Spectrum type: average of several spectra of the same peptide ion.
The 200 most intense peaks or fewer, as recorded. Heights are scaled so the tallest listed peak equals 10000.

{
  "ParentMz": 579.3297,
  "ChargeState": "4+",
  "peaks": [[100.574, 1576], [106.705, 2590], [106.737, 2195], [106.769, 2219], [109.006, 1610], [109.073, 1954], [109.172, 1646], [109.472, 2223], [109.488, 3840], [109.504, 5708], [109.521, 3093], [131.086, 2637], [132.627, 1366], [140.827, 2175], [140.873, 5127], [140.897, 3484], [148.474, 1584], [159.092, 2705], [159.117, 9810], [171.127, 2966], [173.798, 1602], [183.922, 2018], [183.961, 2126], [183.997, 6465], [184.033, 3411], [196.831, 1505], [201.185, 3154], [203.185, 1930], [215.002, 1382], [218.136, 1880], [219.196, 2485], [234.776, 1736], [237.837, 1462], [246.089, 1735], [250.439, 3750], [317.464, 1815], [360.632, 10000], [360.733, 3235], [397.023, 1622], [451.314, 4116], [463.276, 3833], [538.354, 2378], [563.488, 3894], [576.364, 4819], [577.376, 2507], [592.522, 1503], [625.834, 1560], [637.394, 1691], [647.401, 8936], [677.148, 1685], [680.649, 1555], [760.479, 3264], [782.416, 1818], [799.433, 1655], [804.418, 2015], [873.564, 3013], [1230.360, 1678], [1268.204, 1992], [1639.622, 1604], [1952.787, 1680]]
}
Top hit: (itraq8)-SALAILMNLGMIDESK(itraq8)
Estimated confidence: 0.99
Modified residues: an iTRAQ 8-plex tag on the N-terminus and an iTRAQ 8-plex tag on K16; Calculated mass: 2313.2897 Da; Intensity explained: 20%; Backbone bonds with an ion: 8 of 15; Stretches of unproven order: S1-A2, M7-I12, D13-E14
Peak identities:
451.314 → y1
463.276 → b2
538.354 → y2
576.364 → b3
577.376 → b3 iso1
647.401 → b4
760.479 → b5
782.416 → y4
873.564 → b6

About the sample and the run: Sample organism: Arabidopsis thaliana. Ion dissociation was performed by HCD.